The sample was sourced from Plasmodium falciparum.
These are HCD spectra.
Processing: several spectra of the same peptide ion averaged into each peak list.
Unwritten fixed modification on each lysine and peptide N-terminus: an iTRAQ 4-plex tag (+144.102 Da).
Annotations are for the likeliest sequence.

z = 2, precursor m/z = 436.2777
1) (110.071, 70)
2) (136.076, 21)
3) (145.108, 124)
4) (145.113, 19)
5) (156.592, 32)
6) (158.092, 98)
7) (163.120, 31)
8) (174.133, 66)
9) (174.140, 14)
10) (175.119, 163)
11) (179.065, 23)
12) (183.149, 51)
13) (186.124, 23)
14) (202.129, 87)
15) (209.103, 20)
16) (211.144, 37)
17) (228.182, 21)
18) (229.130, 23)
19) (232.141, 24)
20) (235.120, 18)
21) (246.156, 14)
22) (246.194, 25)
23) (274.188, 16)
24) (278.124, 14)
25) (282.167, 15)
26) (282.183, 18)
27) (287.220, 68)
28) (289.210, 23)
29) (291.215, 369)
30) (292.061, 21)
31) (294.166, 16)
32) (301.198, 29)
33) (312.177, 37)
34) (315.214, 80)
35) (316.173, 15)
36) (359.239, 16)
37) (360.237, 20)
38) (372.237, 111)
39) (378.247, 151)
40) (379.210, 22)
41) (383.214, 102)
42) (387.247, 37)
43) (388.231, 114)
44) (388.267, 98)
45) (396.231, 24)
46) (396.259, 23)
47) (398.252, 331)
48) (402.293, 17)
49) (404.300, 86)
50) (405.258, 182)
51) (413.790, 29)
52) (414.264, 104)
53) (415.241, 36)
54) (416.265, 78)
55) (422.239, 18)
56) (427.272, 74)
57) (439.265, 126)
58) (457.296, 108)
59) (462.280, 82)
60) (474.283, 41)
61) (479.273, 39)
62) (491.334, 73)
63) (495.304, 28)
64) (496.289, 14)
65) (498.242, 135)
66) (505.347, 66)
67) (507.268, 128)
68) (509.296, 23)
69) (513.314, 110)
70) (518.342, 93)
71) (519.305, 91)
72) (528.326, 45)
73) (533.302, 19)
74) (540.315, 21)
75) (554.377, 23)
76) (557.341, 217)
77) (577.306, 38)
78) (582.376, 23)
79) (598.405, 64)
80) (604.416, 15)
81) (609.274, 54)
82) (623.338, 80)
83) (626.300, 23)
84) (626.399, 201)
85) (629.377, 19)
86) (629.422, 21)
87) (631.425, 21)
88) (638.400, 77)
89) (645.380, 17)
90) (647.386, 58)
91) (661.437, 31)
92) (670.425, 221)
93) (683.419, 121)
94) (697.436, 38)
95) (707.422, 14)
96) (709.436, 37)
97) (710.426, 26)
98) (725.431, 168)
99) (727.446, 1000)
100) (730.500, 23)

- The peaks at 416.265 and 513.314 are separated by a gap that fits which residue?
  The match is proline (P): gap 97.049, residue mass 97.053.

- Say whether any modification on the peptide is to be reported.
  No modification to report.

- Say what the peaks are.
  145.108  cleaved tag
158.092  y1-17
175.119  y1
202.129  b1
229.130  y2-17
246.156  y2
282.183  int. PLA
287.220  a2
315.214  b2
359.239  y3
388.267  a3
398.252  b3-18
416.265  b3
427.272  p-18^2
439.265  y4-17
495.304  b4-18
513.314  b4
540.315  y5-17
557.341  y5
598.405  a5
626.399  b5
670.425  y6
697.436  b6

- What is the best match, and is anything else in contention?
  GLTPLAR
How sure: 0.99
Next best: -

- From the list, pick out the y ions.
  y1, y2, y3, y5 and y6.